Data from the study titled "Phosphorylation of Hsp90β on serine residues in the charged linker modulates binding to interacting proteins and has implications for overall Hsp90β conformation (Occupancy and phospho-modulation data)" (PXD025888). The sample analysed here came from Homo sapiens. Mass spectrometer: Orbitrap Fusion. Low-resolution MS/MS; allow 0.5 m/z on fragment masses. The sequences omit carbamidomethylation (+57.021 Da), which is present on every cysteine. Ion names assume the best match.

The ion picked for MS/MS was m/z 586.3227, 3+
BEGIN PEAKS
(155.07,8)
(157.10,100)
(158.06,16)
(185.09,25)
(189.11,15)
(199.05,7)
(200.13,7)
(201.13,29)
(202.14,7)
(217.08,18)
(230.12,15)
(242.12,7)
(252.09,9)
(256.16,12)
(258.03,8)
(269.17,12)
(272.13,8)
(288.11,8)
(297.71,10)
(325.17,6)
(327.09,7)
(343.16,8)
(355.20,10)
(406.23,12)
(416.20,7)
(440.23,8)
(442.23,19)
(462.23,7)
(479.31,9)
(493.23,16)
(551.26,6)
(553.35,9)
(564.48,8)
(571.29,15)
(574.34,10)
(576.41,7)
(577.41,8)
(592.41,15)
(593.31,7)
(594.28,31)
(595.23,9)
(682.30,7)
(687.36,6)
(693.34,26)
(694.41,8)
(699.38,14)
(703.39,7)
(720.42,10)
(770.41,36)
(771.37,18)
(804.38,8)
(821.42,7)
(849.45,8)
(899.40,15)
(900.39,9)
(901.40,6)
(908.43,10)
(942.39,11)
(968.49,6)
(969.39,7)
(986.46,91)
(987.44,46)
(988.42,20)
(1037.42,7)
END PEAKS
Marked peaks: [(594.28, "y5"), (693.34, "y6"), (493.23, "y4"), (592.41, "b5"), (269.17, "y2"), (406.23, "y3"), (297.71, "y5(2+) or y8-H2O(3+)"), (574.34, "b5-H2O or y10-H2O(2+)"), (908.43, "y8"), (720.42, "b6"), (479.31, "b4"), (252.09, "y2-NH3"), (595.23, "y5 isotope"), (849.45, "b7"), (694.41, "y6 isotope"), (804.38, "y7-NH3"), (155.07, "y1"), (703.39, "b6-NH3"), (416.20, "b7-H2O(2+)"), (462.23, "b4-NH3"), (821.42, "y7"), (1037.42, "y9"), (593.31, "b5 isotope")]
Sequence: K[Label:13C(6)15N(2)]LTQIQESQVTSHNK[Label:13C(6)15N(2)]
Estimated probability: 99%
Other contenders: none
Molecular formula: C61[13C]12H125N19[15N]4O26; Calculated mass: 1755.9450 Da; Protein: RNA polymerase-associated protein RTF1 homolog (RTF1, Q92541); Position in protein: 251-265; Taxon: Homo sapiens; Observed mass: 1755.946 Da; Residues whose order the peaks leave open: K1-Q4